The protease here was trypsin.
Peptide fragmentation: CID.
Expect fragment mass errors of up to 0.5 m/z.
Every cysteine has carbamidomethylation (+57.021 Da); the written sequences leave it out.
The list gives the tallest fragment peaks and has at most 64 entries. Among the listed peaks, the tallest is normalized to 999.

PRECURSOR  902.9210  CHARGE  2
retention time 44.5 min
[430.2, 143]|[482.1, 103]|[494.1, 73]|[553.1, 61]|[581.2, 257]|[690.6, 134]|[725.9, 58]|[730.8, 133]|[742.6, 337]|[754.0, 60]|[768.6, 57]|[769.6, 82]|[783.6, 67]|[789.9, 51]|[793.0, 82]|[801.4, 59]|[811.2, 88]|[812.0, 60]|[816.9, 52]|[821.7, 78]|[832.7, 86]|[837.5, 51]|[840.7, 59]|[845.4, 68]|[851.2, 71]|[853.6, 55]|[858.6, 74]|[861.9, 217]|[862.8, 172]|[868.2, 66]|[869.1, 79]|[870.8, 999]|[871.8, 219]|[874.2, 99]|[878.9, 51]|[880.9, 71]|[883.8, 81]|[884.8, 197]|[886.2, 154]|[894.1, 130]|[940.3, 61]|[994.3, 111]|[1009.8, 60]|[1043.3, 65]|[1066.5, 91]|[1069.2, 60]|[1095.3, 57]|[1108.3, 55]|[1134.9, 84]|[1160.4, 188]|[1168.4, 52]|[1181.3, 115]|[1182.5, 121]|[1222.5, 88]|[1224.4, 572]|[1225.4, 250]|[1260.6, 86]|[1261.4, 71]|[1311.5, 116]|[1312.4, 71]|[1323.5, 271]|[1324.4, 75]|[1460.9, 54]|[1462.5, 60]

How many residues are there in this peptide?
It contains 16 residues.

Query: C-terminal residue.
Lysine, written K.

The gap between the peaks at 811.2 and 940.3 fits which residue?
They sit 129.1 apart, and that matches glutamate (E) (residue mass 129.0).

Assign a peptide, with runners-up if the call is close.
ASGEHVTEEEIESLM(+15.99)K (confidence 99%)

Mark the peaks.
y4 (494.1), y8 (994.3), y10 (1224.4), y11 (1323.5), y12++ (730.8), b5 (482.1), b6 (581.2), b8 (811.2), b9 (940.3), b10 (1069.2), b11 (1182.5), b12 (1311.5), precursor-H2O++ (894.1), b8 13C (812.0), y10 13C (1225.4), b12 13C (1312.4), y11 13C (1324.4)

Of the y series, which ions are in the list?
y4, y8, y10, y11 and y12.